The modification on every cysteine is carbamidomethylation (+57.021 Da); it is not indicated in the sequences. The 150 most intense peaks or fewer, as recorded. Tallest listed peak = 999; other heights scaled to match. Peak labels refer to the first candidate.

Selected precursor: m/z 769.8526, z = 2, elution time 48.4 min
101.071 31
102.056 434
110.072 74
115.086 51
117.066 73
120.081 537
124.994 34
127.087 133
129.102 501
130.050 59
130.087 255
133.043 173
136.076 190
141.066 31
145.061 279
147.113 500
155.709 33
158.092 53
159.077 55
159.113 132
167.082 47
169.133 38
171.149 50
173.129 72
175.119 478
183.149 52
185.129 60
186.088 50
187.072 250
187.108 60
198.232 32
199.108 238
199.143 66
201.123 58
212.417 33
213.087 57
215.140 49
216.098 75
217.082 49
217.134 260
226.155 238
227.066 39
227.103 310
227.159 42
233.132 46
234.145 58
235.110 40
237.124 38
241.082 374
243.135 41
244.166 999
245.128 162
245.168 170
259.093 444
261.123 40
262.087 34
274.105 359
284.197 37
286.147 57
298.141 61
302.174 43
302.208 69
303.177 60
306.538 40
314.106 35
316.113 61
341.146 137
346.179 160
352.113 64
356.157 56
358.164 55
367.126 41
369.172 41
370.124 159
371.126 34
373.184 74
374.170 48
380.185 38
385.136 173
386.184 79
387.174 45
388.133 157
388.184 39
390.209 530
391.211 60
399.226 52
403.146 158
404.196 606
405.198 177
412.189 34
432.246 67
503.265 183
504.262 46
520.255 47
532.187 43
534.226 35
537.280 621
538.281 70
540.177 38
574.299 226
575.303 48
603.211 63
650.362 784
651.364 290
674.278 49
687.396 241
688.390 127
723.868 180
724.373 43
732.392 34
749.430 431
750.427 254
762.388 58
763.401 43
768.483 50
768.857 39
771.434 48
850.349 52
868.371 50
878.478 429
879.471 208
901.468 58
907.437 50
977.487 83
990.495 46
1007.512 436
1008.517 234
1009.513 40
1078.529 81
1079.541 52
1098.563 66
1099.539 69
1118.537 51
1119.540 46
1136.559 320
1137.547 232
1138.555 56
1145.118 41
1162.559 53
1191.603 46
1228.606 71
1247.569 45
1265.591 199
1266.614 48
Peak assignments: Imm-Q (101.07) | Imm-E (102.06) | a2 (117.07) | Imm-F (120.08) | b2 (145.06) | y1-NH3 (158.09) | y1 (175.12) | b3 (274.11) | y2 (303.18) | internal GEE (316.11) | internal EEE-H2O (370.12) | internal EEE-H2O M+1 (371.13) | y3-NH3 (373.18) | b4-H2O (385.14) | internal EEE (388.13) | y3 (390.21) | y3 M+1 (391.21) | b4 (403.15) | y4-NH3 (520.26) | b5 (532.19) | y4 (537.28) | y4 M+1 (538.28) | y5 (650.36) | y5 M+1 (651.36) | y6 (749.43) | y6 M+1 (750.43) | y7 (878.48) | y8-NH3 (990.50) | y8 (1007.51) | y8 M+1 (1008.52) | y8 M+2 (1009.51) | y9-H2O (1118.54) | y9-H2O M+1 (1119.54) | y9 (1136.56) | y10 (1265.59)
Possible peptides:
* SGEEEEEVLFSQR (0.99)
Calculated mass: 1537.6896 Da
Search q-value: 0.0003
Protein: RanBD1 domain-containing protein (PHATRDRAFT_42712, B7FP98)
Taxon: Phaeodactylum tricornutum
Precursor neutral mass: 1537.691 Da
Residues whose order the peaks leave open: S1-G2
Probable co-eluting peptide: FPENM(ox)DVIAVCPK (2+, m/z 768.36): y1 (147.11) | y2 (244.17) | b2 (245.13) | b3 (374.17) | y3 (404.20) | y4 (503.27) | y5 (574.30) | y10 (1162.56)

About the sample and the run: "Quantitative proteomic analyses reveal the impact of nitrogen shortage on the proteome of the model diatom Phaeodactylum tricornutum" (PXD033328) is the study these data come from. The biological material was derived from Phaeodactylum tricornutum. The sample: strain: Pt1 CCMP2561; material: cells; time: 7 days. Proteins were proteolysed with trypsin. Data were collected with HCD fragmentation on Q Exactive HF.